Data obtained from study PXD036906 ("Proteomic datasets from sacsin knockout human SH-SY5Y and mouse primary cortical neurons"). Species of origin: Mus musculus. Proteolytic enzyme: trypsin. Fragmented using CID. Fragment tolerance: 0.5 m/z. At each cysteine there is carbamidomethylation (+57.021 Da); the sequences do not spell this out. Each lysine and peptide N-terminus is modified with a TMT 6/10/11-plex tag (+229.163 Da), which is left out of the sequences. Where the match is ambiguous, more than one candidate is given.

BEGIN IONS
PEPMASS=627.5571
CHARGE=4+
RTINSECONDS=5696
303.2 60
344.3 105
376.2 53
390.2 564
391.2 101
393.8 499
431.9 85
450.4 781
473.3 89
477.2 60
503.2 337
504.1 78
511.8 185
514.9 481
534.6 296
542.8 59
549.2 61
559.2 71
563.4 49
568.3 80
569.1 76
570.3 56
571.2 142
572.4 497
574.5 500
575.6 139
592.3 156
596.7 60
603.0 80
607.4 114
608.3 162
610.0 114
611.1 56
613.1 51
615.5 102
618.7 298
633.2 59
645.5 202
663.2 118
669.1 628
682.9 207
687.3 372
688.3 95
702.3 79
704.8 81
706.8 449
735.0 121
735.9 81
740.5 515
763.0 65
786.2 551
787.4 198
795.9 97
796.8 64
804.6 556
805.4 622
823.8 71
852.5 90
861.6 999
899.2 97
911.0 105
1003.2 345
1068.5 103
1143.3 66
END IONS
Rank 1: TLDQVLEDVDQCCQALSQR - 99%
Mods: only the fixed ones
Molecular formula: C99[13C]4H172N29[15N]O38S2
Error: -0.1 ppm
Bonds covered: 13 of 18
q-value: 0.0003
Source protein: Metaxin-2 (Mtx2, O88441)
Residues: 178-196
Neutral mass: 2506.199 Da
Interpreted peaks:
b4 2+: 344.3
y3: 390.2
y3 isotope: 391.2
y7 2+: 431.9
y4: 503.2
y4 isotope: 504.1
y8 2+: 511.8
b3: 559.2
y5: 574.5
y10 2+: 633.2
y11 2+: 682.9
b4: 687.3
b4 isotope: 688.3
y6: 702.3
y12 2+: 740.5
b5: 786.2
b5 isotope: 787.4
y13-H2O 2+: 795.9
y13 2+: 804.6
y14-H2O 2+: 852.5
y14 2+: 861.6
y15 2+: 911.0
b15 2+: 1003.2
b8: 1143.3